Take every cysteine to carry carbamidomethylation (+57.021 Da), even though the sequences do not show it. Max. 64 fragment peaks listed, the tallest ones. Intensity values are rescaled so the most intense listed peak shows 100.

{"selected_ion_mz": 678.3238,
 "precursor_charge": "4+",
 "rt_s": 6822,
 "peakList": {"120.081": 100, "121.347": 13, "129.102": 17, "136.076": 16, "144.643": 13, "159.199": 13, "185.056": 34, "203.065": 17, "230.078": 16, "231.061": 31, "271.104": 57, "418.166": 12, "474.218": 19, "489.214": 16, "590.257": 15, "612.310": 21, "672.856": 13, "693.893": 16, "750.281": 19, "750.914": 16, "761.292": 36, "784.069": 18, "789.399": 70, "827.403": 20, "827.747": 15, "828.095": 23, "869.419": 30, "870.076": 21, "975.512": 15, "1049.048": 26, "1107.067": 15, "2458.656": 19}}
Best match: DDNPNLPRLVRPEVDVMCTAFHD
ID confidence: 0.90
Monoisotopic mass: 2709.2639 Da
Matched intensity: 48%
Backbone bonds with an ion: 7 of 22
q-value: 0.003
From protein: Albumin (ALB, P02768)
Protein positions: 131-153
Order taken from the database: P4-M17, H22-D23
Fragment ions:
mz,ion
271.104,y2
418.166,y3
489.214,y4
590.257,y5
750.281,y6
789.399,y20 3+
827.403,y21 3+
231.061,b2
203.065,a2
230.078,internal DN
120.081,Imm-F

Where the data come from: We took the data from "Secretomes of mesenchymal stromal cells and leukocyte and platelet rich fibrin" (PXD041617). Sample organism: Homo sapiens. Protease: trypsin. Setup: LTQ Orbitrap Elite, HCD.